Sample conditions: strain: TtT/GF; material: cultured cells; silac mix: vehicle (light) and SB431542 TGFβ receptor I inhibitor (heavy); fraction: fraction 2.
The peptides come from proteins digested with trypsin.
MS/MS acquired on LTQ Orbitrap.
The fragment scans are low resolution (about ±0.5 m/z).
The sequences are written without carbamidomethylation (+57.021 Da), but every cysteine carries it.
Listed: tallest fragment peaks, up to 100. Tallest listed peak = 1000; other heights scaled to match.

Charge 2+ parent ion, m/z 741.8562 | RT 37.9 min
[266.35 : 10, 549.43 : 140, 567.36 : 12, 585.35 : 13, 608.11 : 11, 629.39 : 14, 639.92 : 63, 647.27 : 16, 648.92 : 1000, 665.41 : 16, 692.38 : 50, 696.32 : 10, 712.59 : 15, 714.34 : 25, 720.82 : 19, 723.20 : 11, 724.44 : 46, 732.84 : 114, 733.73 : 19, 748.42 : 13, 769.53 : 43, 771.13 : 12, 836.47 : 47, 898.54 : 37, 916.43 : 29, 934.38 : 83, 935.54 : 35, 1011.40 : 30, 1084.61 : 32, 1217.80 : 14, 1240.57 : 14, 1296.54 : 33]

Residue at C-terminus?
K, lysine.

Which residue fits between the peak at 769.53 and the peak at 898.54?
That is a gap of 129.01, so it matches glutamate (E) (residue mass 129.04).

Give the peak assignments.
549.43 -> y5; 769.53 -> y7 +GY; 898.54 -> y8 +E; 1084.61 -> y10 +GE; 1296.54 -> y12 +PD; 648.92 -> y12^2+; 692.38 -> y13^2+ +S; 585.35 -> b6; 714.34 -> b7 +E; 934.38 -> b9 +GY; 639.92 -> y12-18^2+; 567.36 -> b6-18; 696.32 -> b7-18; 916.43 -> b9-18; 732.84 -> precursor-18^2+; 935.54 -> b9 13C

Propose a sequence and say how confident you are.
VSPDGEEGYPGELK[Label:13C(6)] [99%]

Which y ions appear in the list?
y5, y7, y8, y10, y12 and y13.